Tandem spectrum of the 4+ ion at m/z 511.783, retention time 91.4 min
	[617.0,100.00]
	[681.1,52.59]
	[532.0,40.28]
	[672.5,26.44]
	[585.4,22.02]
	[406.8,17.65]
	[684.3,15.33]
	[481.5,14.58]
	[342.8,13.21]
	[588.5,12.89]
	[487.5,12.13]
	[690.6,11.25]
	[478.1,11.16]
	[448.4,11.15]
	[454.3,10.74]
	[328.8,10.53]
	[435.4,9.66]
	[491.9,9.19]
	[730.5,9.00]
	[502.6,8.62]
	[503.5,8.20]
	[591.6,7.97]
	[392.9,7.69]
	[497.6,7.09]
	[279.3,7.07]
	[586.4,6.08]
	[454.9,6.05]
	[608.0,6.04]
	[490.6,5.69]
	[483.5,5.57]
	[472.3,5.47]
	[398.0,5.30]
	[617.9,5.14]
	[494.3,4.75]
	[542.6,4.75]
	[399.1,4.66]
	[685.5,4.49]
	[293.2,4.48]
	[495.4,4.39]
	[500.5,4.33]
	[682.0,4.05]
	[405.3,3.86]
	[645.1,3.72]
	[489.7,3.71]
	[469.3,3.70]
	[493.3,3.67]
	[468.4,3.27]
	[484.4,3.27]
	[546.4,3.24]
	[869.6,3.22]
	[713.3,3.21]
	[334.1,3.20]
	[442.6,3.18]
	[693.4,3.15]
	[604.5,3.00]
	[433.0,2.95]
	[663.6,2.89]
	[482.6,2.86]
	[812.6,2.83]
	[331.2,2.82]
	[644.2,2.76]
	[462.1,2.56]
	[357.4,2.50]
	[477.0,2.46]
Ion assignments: 481.5 -> y9^2+ | 588.5 -> y11^2+ | 617.0 -> y12^2+ | 681.1 -> y13^2+ | 730.5 -> y14^2+ | 487.5 -> y14^3+ | 585.4 -> b5 | 684.3 -> b6 | 342.8 -> b6^2+ | 406.8 -> b7^2+ | 435.4 -> b8^2+ | 491.9 -> b9^2+ | 454.3 -> y13^3+ or b4-H2O | 532.0 -> y10^2+ or y4 | 586.4 -> b5 iso1 | 685.5 -> b6 iso1
Possible identities:
1. DTRVIVQGITGSTALFHTK, 99%
PTMs: none | Formula: C90H150N26O28 | Share of listed intensity explained: 57% | Protein: Succinate--CoA ligase [ADP-forming] subunit alpha (sucD, P80865) | Organism: Bacillus subtilis | Order not fixed by the main ion series: D1-I5, G11-K19

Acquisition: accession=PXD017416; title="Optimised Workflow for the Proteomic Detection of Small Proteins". Origin (species): Bacillus subtilis subsp. subtilis str. 168. Sample details: strain: 168 trp+; material: cells; extract: Lys-C digest; method: LTQ Orbitrap Elite, CID. Tandem mass spectra were obtained by CID. The fragment scans are low resolution (about ±0.5 m/z).